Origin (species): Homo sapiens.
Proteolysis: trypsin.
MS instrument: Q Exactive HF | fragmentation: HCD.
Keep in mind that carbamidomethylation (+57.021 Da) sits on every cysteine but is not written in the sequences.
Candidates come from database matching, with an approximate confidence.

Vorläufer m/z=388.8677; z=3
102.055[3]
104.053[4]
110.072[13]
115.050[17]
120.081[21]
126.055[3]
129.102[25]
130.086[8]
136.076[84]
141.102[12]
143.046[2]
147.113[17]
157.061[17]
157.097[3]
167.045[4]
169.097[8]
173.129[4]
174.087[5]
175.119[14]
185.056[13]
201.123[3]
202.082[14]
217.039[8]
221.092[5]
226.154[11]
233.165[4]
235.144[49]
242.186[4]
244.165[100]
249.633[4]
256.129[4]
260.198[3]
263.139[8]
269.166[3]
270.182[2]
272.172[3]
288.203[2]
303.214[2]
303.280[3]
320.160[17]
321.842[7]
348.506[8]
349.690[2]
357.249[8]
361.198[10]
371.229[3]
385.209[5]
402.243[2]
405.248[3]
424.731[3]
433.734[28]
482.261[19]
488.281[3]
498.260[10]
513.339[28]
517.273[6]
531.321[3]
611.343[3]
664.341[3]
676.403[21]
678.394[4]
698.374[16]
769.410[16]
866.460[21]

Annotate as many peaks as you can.
y1 +R 175.119 | y2 +W 361.198 | y3 +H 498.260 | y3^2 249.633 | y4 +I 611.343 | y5 +S 698.374 | y5^2 349.690 | y6 +A 769.410 | y6^2 385.209 | y7 +P 866.460 | y7^2 433.734 | y8^2 +P 482.261 | y8^3 321.842 | b2 +SN 202.082 | y7-H2O^2 424.731 | b2-NH3 185.056 | a2 174.087 | internal-PAS 256.129 | imm H 110.072

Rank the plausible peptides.
SNPPASIHWR (high, 99%)
Likely interfering peptide: VYGVIPK [z=2] - y1 147.113 | y2 244.165 | b2 263.139 | b3 320.160 | y3 357.249 | y5 513.339 | y6 676.403